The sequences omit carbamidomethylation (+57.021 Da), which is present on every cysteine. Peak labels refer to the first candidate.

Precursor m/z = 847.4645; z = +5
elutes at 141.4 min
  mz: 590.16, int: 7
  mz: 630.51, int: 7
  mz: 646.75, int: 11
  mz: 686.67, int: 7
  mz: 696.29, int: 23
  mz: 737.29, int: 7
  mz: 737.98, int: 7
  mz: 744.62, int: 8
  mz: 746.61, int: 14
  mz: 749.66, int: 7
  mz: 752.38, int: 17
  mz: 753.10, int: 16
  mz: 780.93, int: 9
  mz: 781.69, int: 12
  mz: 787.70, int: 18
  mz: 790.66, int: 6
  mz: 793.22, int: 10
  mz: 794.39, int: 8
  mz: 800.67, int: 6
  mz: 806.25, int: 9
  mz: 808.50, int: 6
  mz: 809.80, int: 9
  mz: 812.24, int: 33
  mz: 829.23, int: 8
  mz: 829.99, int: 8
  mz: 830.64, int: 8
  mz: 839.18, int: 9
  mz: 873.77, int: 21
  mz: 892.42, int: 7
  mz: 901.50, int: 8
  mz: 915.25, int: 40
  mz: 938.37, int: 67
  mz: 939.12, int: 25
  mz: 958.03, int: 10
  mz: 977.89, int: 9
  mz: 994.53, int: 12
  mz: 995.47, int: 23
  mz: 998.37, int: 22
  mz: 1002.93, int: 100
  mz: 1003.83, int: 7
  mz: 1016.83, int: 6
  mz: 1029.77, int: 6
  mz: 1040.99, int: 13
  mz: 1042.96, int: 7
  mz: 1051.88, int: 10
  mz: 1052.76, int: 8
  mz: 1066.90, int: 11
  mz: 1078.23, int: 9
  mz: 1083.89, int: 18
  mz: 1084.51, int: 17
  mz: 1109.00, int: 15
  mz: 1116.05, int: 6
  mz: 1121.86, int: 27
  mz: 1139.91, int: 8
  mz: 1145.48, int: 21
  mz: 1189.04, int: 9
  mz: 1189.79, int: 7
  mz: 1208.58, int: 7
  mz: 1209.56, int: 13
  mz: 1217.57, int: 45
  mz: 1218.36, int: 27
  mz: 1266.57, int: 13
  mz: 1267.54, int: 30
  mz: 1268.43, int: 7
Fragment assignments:
  630.51 y(6)
  873.77 y(16) 2+
  938.37 y(17) 2+ +E
  1051.88 y(19) 2+ +NL
  1109.00 y(20) 2+ +N
  1189.04 y(21) 2+ +C
  1217.57 y(22) 2+ +G
  812.24 y(22) 3+
  915.25 y(25) 3+ +PIV
  1002.93 y(27) 3+ +K[Label:13C(6)15N(2)]Q
  1083.89 y(29) 3+ +EL
  746.61 b(13) 2+
  1066.90 b(19) 2+
  1209.56 b(11)-H2O
Match: NLTEDDLAIELK[Label:13C(6)15N(2)]QPIVGCNNLEELLVLNAIHIPLHAGK[Label:13C(6)15N(2)], confident
Modifications: a heavy SILAC label on K12 and a heavy SILAC label on K38 | Chemical formula: C175[13C]12H310N46[15N]4O58S | Cleavages seen: 10 of 37 | Protein: DinB-like domain-containing protein (NWMN_2591, A0A0H3KAS7) | Location: 105-142 | Protein's organism: Staphylococcus aureus | Precursor neutral mass: 4232.286 Da | Order not shown by the fragments: N1-I9, E10-L11, K12-Q13, P14-V16, N20-L21, E23-I32, P33-K38

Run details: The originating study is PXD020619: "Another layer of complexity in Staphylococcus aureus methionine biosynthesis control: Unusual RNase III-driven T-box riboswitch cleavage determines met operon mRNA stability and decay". organism=Staphylococcus aureus subsp. aureus str. Newman. The digest was prepared with trypsin. Fragmentation was carried out by CID. Fragments were measured at unit resolution, so match them within 0.5 m/z.